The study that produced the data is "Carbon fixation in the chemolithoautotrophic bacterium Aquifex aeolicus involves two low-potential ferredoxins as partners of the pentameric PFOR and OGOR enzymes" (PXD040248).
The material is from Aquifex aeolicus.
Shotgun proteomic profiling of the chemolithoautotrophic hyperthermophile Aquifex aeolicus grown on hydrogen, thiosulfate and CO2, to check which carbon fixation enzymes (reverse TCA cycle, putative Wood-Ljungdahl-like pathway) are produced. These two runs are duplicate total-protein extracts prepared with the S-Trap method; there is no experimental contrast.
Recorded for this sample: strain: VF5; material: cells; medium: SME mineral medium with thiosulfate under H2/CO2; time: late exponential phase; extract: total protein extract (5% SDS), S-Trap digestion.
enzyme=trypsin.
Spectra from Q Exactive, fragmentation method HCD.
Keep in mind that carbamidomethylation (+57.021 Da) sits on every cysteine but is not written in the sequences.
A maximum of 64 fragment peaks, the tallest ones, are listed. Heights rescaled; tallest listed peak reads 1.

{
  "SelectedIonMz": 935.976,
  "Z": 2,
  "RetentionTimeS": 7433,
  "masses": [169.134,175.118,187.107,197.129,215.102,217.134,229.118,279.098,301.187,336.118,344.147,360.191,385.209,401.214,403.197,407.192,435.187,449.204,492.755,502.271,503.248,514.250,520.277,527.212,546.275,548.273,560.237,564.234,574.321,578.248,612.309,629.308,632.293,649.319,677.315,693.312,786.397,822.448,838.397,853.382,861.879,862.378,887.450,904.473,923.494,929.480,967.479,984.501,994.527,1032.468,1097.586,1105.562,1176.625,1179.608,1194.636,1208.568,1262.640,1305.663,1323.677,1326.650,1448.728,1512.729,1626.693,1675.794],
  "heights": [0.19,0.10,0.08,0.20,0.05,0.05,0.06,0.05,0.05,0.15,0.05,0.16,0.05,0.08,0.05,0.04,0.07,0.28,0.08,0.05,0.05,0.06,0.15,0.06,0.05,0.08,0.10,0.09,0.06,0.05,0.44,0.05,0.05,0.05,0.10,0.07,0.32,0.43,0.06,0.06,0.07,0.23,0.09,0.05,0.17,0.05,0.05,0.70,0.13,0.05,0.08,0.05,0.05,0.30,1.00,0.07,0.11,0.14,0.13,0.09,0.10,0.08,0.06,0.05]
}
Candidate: LGYDVEPLPTPDNEALK (confidence 99%)
Explained intensity: 45%
Cleavages seen: 8 of 16
Organism: Aquifex aeolicus
Observed mass: 1869.937 Da
Order not shown by the fragments: L1-D4, P11-D12, N13-K17
Peak assignments:
574.321	y5+
786.397	y7+
492.755	y9++
1097.586	y10+
1194.636	y11+
1323.677	y12+
449.204	b4+
548.273	b5+
677.315	b6+
887.450	b8+
984.501	b9+
967.479	y9-NH3+
1176.625	y11-H2O+
1305.663	y12-H2O+
520.277	a5+
649.319	a6+
336.118	int(GYD)
344.147	int(DVE)
435.187	int(GYDV)
527.212	int(PDNEA)